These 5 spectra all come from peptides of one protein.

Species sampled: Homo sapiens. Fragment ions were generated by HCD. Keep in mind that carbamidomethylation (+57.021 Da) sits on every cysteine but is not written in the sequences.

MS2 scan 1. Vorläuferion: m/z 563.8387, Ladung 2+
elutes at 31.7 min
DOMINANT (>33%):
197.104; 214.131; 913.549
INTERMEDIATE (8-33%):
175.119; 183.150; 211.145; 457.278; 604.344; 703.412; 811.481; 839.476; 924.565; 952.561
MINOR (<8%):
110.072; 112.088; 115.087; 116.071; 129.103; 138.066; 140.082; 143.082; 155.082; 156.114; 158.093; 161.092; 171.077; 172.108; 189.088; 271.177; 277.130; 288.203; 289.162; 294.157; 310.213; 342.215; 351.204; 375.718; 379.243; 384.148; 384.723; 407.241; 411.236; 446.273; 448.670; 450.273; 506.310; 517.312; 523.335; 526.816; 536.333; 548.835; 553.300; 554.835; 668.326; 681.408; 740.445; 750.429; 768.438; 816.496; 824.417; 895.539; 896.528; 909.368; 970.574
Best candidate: GRPLVSASALR (confident)
Fragment matches:
175.12,y1+
288.20,y2+
446.27,y4+
517.31,y5+
604.34,y6+
703.41,y7+
816.50,y8+
913.55,y9+
457.28,y9++
214.13,b2+
523.34,b5+
681.41,b7+
768.44,b8+
384.72,b8++
839.48,b9+
952.56,b10+
158.09,y1-NH3+
271.18,y2-NH3+
342.22,y3-NH3+
895.54,y9-H2O+
896.53,y9-NH3+
526.82,y10-NH3++
197.10,b2-NH3+
294.16,b3-NH3+
407.24,b4-NH3+
506.31,b5-NH3+
750.43,b8-H2O+
375.72,b8-H2O++
411.24,b9-H2O++
740.45,a8+
811.48,a9+
924.57,a10+
554.84,parent-H2O++
183.15,internal PL-CO
211.15,internal PL
310.21,internal PLV
112.09,Imm-R-NH3

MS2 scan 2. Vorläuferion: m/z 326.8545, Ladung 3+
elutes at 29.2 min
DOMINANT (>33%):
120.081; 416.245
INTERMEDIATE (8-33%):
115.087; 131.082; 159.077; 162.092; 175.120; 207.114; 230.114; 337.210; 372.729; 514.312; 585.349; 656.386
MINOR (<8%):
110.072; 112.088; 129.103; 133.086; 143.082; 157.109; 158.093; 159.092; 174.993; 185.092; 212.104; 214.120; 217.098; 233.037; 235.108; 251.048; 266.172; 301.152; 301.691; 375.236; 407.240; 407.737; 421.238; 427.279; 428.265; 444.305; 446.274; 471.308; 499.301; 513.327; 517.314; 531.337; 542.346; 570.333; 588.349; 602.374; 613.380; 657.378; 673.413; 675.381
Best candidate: FSAAASLRR (confident)
Fragment matches:
175.12,y1+
444.31,y3+
531.34,y4+
266.17,y4++
602.37,y5+
301.69,y5++
673.41,y6+
337.21,y6++
372.73,y7++
416.25,y8++
235.11,b2+
157.11,y1-H2O+
158.09,y1-NH3+
427.28,y3-NH3+
513.33,y4-H2O+
514.31,y4-NH3+
585.35,y5-NH3+
656.39,y6-NH3+
407.24,y8-H2O++
217.10,b2-H2O+
207.11,a2+
115.09,internal AA-CO
131.08,internal SA-CO
143.08,internal AA
159.08,internal SA
212.10,internal SAA-H2O
214.12,internal AAA
230.11,internal SAA
301.15,internal SAAA
428.27,internal ASLR
112.09,Imm-R-NH3
120.08,Imm-F

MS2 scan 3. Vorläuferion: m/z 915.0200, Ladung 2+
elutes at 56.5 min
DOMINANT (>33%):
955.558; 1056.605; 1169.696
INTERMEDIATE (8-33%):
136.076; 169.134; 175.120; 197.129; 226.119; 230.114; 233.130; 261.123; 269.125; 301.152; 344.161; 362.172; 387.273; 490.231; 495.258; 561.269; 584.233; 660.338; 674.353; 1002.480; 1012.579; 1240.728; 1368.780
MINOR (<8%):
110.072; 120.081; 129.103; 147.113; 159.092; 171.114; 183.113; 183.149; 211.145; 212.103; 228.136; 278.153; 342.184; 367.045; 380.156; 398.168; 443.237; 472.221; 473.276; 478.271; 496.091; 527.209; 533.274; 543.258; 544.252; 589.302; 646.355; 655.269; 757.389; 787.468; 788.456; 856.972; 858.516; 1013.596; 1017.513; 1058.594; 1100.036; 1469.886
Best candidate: VPYTQALTPATALDLVR (fairly confident)
Fragment matches:
175.12,y1+
387.27,y3+
787.47,y7+
858.52,y8+
955.56,y9+
1056.61,y10+
1169.70,y11+
1240.73,y12+
1368.78,y13+
197.13,b2+
589.30,b5+
660.34,b6+
856.97,y16-NH3++
342.18,b3-H2O+
443.24,b4-H2O+
169.13,a2+
212.10,internal TQ-H2O
230.11,internal TQ
233.13,internal PY-CO
261.12,internal PY
301.15,internal TQA
344.16,internal PYT-H2O
362.17,internal PYT
490.23,internal PYTQ
561.27,internal PYTQA
674.35,internal PYTQAL
136.08,Imm-Y

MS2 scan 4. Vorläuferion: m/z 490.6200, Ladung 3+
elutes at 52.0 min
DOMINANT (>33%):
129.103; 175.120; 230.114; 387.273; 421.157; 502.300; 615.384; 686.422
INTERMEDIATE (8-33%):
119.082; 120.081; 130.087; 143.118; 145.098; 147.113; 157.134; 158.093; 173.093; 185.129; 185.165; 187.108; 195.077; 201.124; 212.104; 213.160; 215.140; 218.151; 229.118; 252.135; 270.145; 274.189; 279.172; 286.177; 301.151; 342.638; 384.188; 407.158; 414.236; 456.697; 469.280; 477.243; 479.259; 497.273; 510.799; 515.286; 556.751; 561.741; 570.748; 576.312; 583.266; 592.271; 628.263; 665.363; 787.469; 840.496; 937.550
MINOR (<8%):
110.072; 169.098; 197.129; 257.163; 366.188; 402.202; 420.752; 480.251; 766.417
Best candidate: TQALTPATALDLVR (fairly confident)
Fragment matches:
175.12,y1+
274.19,y2+
387.27,y3+
502.30,y4+
615.38,y5+
686.42,y6+
787.47,y7+
230.11,b2+
301.15,b3+
414.24,b4+
515.29,b5+
158.09,y1-NH3+
257.16,y2-NH3+
840.50,y8-H2O+
420.75,y8-H2O++
937.55,y9-H2O+
469.28,y9-H2O++
212.10,b2-H2O+
497.27,b5-H2O+
665.36,b7-H2O+
766.42,b8-H2O+
145.10,internal AT-CO
157.13,internal AL-CO
169.10,internal PA
173.09,internal AT
185.13,internal AL
185.17,internal LV-CO
197.13,internal LT-H2O
201.12,internal LD-CO
213.16,internal LV
215.14,internal LT
229.12,internal LD
252.14,internal TPA-H2O
270.15,internal TPA
286.18,internal ALT

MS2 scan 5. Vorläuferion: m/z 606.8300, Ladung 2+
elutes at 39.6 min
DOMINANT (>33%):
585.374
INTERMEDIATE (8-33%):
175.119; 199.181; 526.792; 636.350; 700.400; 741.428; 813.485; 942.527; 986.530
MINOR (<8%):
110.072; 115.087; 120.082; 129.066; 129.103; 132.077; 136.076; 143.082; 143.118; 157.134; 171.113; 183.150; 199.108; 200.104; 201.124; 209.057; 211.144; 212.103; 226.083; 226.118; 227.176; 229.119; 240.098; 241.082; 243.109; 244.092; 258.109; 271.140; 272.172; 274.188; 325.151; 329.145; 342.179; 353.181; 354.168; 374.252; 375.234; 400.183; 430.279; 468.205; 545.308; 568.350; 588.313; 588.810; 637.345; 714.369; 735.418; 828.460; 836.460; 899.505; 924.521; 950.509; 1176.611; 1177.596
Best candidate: AAQELDPLTVR (fairly confident)
Fragment matches:
175.12,y1+
274.19,y2+
375.23,y3+
585.37,y5+
700.40,y6+
813.49,y7+
942.53,y8+
143.08,b2+
271.14,b3+
400.18,b4+
568.35,y5-NH3+
924.52,y8-H2O+
526.79,y9-H2O++
115.09,a2+
183.15,internal PL-CO
200.10,internal AQ
201.12,internal TV
211.14,internal PL
229.12,internal LD
240.10,internal QE-H2O
258.11,internal QE
329.15,internal AQE

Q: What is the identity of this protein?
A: Adenylyltransferase and sulfurtransferase MOCS3 (MOCS3, O95396).

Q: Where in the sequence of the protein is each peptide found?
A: FSAAASLRR (139-147), VPYTQALTPATALDLVR (155-171), TQALTPATALDLVR (158-171), GRPLVSASALR (197-207), AAQELDPLTVR (430-440).

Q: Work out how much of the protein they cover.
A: Of 460 residues, they cover 48 (10%).